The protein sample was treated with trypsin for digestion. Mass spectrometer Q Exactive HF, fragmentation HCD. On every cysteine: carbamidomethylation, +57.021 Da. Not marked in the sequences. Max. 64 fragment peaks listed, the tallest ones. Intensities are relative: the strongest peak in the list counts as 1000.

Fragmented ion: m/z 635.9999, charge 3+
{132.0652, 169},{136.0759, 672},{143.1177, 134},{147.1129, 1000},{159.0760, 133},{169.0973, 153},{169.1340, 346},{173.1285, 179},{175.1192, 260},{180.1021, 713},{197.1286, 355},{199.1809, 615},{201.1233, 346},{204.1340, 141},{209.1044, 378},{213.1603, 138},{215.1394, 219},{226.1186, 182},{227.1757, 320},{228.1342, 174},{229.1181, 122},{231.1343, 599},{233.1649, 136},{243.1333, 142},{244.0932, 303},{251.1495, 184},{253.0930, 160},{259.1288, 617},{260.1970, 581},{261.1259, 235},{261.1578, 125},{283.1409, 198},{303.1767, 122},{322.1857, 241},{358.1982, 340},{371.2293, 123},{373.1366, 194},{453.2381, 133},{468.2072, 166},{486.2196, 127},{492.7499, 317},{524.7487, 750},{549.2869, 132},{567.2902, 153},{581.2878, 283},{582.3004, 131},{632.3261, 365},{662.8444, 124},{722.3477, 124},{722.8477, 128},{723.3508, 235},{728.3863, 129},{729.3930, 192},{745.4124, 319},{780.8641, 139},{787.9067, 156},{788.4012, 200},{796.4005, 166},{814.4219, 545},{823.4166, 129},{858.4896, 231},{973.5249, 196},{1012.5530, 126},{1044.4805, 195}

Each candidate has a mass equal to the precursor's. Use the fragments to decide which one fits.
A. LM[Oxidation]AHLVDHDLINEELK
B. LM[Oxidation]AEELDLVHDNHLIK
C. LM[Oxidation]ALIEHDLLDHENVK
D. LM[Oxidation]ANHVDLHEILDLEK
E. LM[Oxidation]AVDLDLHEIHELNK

(A)

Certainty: 99%
Annotation:
147.1129,y1
524.7487,b9^2
260.1970,y2
814.4219,y14-H2O^2
632.3261,y5
197.1286,b2-CH4SO
745.4124,y6
581.2878,b10^2
322.1857,internal AHL
261.1259,b2
858.4896,y7
788.4012,y13^2 M+1
973.5249,y8
373.1366,internal NEE
796.4005,b7
787.9067,y13^2
549.2869,y14^3
582.3004,b5
823.4166,y14^2
728.3863,y6-NH3
486.2196,internal INEE
662.8444,y11^2
371.2293,y3-H2O